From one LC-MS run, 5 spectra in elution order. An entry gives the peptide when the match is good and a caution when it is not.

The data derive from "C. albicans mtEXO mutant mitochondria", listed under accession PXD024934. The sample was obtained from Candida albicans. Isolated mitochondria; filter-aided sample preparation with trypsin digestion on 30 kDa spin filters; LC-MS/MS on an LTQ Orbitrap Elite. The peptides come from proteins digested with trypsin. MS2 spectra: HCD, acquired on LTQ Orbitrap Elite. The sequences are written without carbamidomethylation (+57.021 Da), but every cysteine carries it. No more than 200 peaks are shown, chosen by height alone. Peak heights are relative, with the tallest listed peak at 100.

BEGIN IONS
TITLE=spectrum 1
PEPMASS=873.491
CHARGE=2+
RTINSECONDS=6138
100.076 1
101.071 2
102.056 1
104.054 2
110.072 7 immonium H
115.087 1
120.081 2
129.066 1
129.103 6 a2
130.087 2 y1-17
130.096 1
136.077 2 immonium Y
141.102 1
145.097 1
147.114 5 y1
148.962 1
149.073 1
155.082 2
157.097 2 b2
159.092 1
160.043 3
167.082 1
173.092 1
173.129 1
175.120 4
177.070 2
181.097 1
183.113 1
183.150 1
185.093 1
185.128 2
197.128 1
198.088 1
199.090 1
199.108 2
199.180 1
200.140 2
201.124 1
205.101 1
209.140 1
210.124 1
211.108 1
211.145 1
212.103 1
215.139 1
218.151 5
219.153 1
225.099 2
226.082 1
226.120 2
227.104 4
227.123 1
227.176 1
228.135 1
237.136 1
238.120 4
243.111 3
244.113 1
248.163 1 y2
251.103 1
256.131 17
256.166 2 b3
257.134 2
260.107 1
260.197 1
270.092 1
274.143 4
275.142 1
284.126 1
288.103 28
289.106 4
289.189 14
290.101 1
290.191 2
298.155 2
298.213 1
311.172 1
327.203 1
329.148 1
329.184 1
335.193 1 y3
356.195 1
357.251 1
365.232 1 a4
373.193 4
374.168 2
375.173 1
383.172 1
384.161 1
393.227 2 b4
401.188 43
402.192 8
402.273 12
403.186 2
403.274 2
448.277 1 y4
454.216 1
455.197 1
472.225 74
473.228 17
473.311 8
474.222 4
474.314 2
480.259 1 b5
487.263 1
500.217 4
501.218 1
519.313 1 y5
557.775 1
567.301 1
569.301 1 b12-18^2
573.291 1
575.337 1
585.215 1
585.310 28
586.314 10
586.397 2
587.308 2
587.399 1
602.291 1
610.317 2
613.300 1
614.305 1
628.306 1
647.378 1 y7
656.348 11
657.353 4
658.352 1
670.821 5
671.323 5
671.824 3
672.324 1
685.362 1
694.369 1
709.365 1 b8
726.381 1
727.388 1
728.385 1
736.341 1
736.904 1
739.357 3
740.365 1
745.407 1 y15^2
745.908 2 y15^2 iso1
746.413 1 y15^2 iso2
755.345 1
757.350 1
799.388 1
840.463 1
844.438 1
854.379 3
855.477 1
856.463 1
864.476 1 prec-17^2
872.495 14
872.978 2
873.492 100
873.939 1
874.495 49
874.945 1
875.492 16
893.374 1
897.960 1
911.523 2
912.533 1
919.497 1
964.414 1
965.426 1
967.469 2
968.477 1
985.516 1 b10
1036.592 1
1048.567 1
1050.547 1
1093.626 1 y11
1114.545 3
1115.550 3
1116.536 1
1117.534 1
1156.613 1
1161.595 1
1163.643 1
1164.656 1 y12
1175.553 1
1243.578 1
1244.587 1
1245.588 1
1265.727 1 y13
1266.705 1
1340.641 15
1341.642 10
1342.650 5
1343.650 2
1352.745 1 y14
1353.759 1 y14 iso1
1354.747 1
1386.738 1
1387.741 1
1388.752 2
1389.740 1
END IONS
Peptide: GVVHSTAGYLLGAALSTK as its M+1 isotope
Chance of being right: 60%

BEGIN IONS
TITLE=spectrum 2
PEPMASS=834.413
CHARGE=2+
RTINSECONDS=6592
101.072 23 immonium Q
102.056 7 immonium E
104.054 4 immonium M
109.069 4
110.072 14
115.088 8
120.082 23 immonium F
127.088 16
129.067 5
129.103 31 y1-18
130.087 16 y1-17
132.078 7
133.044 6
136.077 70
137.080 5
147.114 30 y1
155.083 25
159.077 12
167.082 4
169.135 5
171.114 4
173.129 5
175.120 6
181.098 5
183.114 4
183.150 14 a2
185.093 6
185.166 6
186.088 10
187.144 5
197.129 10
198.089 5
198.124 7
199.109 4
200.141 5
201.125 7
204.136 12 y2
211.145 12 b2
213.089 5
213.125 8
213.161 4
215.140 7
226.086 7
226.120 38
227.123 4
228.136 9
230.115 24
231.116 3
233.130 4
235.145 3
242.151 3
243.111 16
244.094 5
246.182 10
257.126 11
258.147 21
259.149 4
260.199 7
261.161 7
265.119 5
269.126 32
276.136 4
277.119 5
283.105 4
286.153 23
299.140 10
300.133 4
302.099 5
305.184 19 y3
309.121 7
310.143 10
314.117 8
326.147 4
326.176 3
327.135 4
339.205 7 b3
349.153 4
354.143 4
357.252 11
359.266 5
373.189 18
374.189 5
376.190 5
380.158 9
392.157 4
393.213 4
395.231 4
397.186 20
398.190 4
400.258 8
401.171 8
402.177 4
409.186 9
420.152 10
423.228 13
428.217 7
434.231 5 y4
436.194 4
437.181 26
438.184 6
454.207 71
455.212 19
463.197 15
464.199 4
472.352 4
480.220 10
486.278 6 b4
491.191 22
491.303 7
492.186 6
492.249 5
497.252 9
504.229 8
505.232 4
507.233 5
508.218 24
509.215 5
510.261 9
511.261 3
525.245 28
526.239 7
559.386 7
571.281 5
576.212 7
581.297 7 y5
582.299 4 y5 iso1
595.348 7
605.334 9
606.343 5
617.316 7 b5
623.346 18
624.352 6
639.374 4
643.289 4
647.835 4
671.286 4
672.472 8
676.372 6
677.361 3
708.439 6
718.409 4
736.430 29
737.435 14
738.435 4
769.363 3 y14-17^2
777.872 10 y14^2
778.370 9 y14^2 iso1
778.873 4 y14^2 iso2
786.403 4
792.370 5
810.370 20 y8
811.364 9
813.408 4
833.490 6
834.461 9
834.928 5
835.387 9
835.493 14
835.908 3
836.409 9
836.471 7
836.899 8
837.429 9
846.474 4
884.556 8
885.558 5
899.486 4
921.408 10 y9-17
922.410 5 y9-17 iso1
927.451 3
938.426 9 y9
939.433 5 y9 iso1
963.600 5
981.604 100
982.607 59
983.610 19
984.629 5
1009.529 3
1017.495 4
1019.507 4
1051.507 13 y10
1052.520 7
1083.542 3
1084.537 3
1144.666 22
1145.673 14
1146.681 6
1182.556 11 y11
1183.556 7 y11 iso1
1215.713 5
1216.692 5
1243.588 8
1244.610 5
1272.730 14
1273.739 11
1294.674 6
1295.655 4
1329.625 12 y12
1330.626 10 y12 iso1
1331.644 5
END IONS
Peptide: IPQFMLQGGDFETGK
Chance of being right: 99%
Modified residues: none
Elemental formula: C75H114N18O23S
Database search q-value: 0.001
Specificity: one end was not made by the enzyme

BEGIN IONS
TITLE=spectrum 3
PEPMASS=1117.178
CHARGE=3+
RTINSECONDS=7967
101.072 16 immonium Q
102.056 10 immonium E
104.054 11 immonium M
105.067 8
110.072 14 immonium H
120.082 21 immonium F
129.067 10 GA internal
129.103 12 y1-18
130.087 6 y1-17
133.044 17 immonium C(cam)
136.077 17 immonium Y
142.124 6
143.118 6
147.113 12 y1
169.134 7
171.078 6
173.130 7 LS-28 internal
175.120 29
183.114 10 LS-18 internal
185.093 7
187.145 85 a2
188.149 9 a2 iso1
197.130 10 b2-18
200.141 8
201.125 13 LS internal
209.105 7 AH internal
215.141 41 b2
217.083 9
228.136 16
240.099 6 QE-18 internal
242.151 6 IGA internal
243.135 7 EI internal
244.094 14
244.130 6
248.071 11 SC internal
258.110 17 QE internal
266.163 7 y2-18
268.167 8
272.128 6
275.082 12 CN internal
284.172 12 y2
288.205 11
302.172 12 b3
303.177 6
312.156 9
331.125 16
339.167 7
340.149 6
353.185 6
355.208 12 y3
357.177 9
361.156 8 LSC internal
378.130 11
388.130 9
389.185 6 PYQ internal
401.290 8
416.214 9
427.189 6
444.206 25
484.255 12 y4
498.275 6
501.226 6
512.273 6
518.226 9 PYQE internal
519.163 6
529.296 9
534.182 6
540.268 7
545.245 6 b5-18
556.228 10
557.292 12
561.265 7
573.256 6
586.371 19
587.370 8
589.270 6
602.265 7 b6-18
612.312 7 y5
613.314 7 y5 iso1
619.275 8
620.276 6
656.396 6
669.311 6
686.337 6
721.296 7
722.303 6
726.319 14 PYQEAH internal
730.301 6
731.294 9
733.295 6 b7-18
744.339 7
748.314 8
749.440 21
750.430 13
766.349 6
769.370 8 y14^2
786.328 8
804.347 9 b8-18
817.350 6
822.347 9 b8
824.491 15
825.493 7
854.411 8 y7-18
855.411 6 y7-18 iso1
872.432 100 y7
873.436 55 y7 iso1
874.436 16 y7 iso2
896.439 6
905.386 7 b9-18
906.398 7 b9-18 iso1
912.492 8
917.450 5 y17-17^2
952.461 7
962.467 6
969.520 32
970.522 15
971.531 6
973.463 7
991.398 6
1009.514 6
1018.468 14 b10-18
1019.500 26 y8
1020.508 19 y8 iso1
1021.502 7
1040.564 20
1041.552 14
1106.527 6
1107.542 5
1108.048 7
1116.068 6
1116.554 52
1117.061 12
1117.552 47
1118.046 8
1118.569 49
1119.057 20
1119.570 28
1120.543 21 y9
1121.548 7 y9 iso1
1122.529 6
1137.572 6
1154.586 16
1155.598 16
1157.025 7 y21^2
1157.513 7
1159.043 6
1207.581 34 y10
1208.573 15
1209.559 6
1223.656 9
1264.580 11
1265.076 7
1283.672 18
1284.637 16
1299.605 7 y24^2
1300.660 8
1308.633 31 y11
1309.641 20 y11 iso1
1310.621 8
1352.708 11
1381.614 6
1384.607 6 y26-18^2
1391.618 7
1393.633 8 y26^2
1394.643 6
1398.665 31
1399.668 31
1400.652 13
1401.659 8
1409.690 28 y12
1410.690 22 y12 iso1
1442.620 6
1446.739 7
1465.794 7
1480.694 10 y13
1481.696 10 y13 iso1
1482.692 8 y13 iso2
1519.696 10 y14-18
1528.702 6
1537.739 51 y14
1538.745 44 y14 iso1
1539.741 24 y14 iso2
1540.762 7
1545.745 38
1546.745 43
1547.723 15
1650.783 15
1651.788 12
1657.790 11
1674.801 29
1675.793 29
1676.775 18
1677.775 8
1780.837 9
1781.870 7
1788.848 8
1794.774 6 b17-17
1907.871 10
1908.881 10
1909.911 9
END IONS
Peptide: TLSCTGMATICNMGAEIGATTSTFPYQEAHK as its M+1 isotope
Chance of being right: 99%
Modified residues: only the fixed ones
Elemental formula: C140H222N38O49S4
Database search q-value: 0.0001

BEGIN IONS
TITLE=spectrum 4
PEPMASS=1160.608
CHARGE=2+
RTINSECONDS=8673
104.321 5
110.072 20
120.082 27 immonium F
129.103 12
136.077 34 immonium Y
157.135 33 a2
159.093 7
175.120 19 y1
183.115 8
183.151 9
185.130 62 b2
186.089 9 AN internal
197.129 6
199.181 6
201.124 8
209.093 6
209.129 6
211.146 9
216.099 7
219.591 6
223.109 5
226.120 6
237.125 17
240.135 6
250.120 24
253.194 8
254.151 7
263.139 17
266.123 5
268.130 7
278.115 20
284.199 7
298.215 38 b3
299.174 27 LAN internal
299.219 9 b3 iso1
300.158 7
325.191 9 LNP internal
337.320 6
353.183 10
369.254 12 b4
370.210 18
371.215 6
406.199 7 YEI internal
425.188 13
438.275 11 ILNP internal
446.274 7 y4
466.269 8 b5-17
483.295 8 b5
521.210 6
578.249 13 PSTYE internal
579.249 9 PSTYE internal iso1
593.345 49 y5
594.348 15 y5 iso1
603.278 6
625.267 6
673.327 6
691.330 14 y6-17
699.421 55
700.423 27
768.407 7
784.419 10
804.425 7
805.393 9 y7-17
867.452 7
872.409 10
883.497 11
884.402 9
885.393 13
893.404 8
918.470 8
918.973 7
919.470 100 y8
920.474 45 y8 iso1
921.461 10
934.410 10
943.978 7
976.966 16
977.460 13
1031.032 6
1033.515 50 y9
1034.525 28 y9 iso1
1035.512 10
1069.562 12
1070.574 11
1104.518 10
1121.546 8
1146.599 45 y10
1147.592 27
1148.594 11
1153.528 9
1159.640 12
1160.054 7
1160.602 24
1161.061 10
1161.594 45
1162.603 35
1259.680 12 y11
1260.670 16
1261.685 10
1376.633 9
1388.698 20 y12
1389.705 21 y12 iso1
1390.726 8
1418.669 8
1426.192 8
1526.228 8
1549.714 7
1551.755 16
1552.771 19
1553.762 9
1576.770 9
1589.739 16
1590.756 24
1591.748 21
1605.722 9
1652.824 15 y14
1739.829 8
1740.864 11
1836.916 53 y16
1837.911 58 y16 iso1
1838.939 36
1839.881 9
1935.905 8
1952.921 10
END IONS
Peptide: AILANPSTYEILNPNDFGLTR as its M+1 isotope
Chance of being right: 99%
Modified residues: none
Elemental formula: C104H163N27O33
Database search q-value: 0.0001

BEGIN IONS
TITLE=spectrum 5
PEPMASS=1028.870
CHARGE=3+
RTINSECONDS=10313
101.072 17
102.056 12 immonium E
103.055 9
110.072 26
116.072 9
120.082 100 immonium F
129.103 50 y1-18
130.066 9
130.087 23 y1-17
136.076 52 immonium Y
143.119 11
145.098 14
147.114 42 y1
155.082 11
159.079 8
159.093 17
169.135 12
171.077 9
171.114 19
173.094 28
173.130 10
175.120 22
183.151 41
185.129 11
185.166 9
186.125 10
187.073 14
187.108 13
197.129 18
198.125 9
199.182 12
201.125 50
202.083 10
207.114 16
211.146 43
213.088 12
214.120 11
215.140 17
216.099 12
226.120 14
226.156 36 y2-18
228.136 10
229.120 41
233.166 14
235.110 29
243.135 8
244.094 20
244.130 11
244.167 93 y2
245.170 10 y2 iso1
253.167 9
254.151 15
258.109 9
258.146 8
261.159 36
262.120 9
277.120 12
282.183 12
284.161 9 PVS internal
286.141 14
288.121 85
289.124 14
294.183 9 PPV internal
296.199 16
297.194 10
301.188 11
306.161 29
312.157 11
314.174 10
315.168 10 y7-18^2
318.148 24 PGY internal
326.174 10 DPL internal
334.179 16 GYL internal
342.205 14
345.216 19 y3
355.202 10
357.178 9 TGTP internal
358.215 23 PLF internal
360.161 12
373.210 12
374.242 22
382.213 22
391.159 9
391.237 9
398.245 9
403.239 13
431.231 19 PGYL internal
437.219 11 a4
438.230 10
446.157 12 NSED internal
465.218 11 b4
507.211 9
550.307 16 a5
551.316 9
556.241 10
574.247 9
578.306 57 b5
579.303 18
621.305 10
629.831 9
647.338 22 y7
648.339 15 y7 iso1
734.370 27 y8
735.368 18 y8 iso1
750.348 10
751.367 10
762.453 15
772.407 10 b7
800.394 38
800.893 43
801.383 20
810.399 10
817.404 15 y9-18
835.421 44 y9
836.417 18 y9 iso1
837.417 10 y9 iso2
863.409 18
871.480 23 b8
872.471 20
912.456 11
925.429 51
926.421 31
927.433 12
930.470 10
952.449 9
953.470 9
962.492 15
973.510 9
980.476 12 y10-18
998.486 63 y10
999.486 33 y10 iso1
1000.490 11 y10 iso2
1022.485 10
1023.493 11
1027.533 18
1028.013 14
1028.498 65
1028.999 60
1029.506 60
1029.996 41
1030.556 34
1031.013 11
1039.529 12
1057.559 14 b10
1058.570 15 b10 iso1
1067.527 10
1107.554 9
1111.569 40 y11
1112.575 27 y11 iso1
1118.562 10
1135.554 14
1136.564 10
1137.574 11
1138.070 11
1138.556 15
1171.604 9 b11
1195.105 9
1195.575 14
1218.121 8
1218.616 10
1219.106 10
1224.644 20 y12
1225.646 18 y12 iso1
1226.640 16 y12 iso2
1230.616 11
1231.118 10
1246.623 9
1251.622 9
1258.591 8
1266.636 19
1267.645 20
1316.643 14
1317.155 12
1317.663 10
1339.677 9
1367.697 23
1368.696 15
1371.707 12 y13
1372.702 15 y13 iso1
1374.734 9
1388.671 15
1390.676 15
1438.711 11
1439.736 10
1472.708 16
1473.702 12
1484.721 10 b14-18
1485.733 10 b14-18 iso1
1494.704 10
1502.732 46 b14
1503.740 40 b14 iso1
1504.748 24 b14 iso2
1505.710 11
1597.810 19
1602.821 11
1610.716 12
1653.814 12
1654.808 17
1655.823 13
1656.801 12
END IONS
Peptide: FPGYLPPVSVNSEDPLFLLYTSGSTGTPK as its M+1 isotope
Chance of being right: 98%
Modified residues: none
Elemental formula: C144H215N31O44
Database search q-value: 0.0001